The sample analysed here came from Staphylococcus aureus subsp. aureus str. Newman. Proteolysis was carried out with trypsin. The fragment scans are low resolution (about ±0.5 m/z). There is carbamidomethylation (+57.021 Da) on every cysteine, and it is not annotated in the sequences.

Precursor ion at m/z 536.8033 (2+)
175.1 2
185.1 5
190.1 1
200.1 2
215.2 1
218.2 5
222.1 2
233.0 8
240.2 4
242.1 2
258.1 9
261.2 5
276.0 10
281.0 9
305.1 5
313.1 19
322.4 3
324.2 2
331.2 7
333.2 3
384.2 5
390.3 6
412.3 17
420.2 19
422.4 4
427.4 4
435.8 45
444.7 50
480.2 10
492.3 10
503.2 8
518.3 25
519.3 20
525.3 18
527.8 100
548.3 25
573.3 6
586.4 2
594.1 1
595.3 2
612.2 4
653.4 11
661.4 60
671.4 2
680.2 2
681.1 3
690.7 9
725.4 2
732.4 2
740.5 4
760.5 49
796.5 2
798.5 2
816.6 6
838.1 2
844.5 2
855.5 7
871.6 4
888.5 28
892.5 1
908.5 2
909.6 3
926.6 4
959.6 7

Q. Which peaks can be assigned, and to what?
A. 185.1 -> b2, 218.2 -> y2, 313.1 -> b3, 331.2 -> y6++, 333.2 -> y3, 384.2 -> a4, 412.3 -> b4, 420.2 -> y4, 435.8 -> y8-H2O++, 444.7 -> y8++, 480.2 -> y9++, 525.3 -> b5, 527.8 -> prec-H2O++, 548.3 -> y5, 653.4 -> b6, 661.4 -> y6, 740.5 -> b7, 760.5 -> y7, 855.5 -> b8, 888.5 -> y8, 908.5 -> b9-H2O, 909.6 -> b9-NH3, 926.6 -> b9, 959.6 -> y9

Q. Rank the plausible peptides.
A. IAQVLQSDAK
Confidence: almost certain
Other possibilities: none found

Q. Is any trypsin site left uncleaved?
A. The peptide contains none.